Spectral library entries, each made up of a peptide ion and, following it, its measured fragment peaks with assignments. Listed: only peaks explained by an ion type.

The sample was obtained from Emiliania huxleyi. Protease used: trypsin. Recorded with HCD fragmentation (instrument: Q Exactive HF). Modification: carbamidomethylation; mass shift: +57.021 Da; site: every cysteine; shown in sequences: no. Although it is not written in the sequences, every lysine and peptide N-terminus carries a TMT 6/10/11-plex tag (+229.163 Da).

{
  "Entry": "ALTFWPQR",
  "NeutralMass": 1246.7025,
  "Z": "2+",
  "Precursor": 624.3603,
  "mz_array": [101.0716, 112.0875, 120.0812, 158.0927, 159.0920, 175.1193, 230.1706, 273.2127, 286.1509, 301.2078, 383.2044, 400.2305, 414.2918, 497.3289, 515.3398, 634.4121, 644.3979, 662.4084],
  "intensity_array": [27, 33, 271, 83, 134, 372, 1000, 108, 32, 163, 80, 50, 99, 53, 127, 32, 39, 66],
  "annotation": ["immonium Q", "immonium R-NH3", "immonium F", "y1-NH3", "immonium W", "y1", "tag ion", "a1", "y2-NH3", "b1", "y3-NH3", "y3", "b2", "b3-H2O", "b3", "a4", "b4-H2O", "b4"]
}
ID confidence: firm, 98%

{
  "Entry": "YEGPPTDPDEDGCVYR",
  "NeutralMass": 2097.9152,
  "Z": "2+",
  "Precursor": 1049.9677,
  "mz_array": [112.0872, 136.0759, 155.0817, 157.1085, 158.0925, 175.1192, 185.0923, 213.0871, 218.0595, 230.1704, 245.0770, 296.1245, 314.1349, 317.1277, 321.1561, 324.1196, 333.0858, 338.1824, 342.1299, 365.2388, 393.2336, 411.1878, 420.2245, 437.2514, 457.1573, 494.2814, 522.2764, 579.2980, 597.2811, 654.3031, 676.3513, 769.3287, 874.4507, 898.3727, 971.4657, 989.4783, 996.3695, 1110.4530],
  "intensity_array": [13, 115, 15, 11, 79, 196, 14, 69, 78, 1000, 14, 16, 39, 46, 101, 12, 13, 41, 30, 317, 377, 99, 37, 34, 58, 232, 401, 249, 12, 668, 52, 31, 12, 163, 38, 257, 12, 287],
  "annotation": ["immonium R-NH3", "immonium Y", "GP internal", "y1-H2O", "y1-NH3", "y1", "DP-CO internal", "DP internal", "GC internal", "tag ion", "DE internal", "PTD-H2O internal", "PTD internal", "GCV internal", "y2-NH3", "PDE-H2O internal", "DGC internal", "y2", "PDE internal", "a1", "b1", "PPTD internal", "y3-NH3", "y3", "DPDE internal", "a2", "b2", "b3", "y4", "y5", "b4", "y6", "b6", "y7", "b7-H2O", "b7", "y8-NH3", "y9"]
}
ID confidence: firm, 99%

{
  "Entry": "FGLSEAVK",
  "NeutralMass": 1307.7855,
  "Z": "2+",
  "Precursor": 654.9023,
  "mz_array": [120.0811, 230.1704, 288.1193, 349.2440, 376.2759, 377.2385, 434.2604, 475.3441, 519.3491, 546.3814, 547.3445, 634.3764, 675.4245, 735.4246, 762.4561, 763.4200, 834.4567, 932.5633, 933.5220],
  "intensity_array": [54, 1000, 22, 90, 372, 68, 146, 58, 56, 103, 69, 37, 19, 34, 25, 65, 61, 47, 20],
  "annotation": ["immonium F", "tag ion", "SEA internal", "a1", "y1", "b1", "b2", "y2", "a3", "y3", "b3", "b4", "y4", "a5", "y5", "b5", "b6", "y7", "b7"]
}
ID confidence: firm, 99%